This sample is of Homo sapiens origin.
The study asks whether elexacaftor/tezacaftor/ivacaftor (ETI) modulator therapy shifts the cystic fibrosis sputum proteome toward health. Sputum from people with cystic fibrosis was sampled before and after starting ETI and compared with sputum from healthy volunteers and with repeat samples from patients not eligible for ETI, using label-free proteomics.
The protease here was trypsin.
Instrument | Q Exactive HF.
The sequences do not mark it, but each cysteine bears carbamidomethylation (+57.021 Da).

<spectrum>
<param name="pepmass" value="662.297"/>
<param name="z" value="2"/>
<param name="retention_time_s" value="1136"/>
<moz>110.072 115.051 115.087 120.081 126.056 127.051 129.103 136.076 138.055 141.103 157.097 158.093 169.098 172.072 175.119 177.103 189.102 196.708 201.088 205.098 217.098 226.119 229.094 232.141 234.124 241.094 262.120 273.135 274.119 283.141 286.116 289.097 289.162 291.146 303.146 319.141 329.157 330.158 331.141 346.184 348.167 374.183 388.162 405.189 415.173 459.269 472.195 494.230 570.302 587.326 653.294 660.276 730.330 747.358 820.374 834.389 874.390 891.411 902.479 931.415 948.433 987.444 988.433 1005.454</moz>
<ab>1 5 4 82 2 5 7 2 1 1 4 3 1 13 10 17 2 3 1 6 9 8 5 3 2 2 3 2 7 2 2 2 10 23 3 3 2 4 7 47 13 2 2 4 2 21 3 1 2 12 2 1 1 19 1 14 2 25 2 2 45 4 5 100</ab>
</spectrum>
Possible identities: {"GGGFGGGSCQLGGGR": "confident"}
Chemical formula: C52H82N20O19S
Theoretical neutral mass: 1322.5786 Da
Explained intensity: 82%
Taxon: Homo sapiens
Specificity: one end was not made by the enzyme
Interpreted peaks: b2 (115.051); imm(F) (120.081); y1-NH3 (158.093); b3 (172.072); y1 (175.119); int GF-CO (177.103); int GF (205.098); y2 (232.141); int GGF (262.120); int CQ (289.097); y3 (289.162); a4 (291.146); b4 (319.141); y4-NH3 (329.157); y4 (346.184); y7^2 (374.183); b6-H2O (415.173); y5 (459.269); b7-H2O (472.195); y11-H2O^2 (494.230); y6-NH3 (570.302); y6 (587.326); precursor-H2O^2 (653.294); y7-NH3 (730.330); y7 (747.358); y8 (834.389); y9-NH3 (874.390); y9 (891.411); y10-NH3 (931.415); y10 (948.433); y11-H2O (987.444); y11-NH3 (988.433); y11 (1005.454)